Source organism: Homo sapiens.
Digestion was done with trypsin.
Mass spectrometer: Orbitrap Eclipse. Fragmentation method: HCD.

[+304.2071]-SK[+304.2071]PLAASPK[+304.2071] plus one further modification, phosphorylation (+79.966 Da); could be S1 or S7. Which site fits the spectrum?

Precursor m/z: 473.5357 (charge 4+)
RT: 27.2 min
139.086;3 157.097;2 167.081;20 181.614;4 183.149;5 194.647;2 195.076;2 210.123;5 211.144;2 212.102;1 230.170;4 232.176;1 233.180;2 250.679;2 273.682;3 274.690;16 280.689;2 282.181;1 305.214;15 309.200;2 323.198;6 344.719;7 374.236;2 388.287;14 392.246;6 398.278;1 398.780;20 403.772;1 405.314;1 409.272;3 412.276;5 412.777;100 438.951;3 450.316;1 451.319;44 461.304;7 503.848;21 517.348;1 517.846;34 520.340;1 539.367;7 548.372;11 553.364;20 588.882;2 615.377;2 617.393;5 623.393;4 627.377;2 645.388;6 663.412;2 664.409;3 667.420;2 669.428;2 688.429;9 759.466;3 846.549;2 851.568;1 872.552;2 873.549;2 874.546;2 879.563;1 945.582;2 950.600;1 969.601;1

With the modification on S7 there is a fit to b2++ at 412.777, b4++ at 517.846 and b5++ at 553.364; with it on S1 there is not. [+304.2071]-SK[+304.2071]PLAAS[+79.9663]PK[+304.2071], modified at S7.

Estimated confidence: 0.99
Matched peaks: 183.149 -> int. PL-CO | 211.144 -> int. PL | 274.690 -> y2++ | 282.181 -> int. PLA | 305.214 -> cleaved tag | 309.200 -> y3-H3PO4++ | 344.719 -> y4-H3PO4++ | 392.246 -> b1 | 403.772 -> b2-H2O++ | 412.777 -> b2++ | 451.319 -> y1 | 461.304 -> b3++ | 517.846 -> b4++ | 548.372 -> y2 | 553.364 -> b5++ | 588.882 -> b6++ | 617.393 -> y3-H3PO4 | 623.393 -> b7-H3PO4++ | 688.429 -> y4-H3PO4 | 759.466 -> y5-H3PO4 | 872.552 -> y6-H3PO4 | 873.549 -> y6-H3PO4 13C | 874.546 -> y6-H3PO4 13C2 | 969.601 -> y7-H3PO4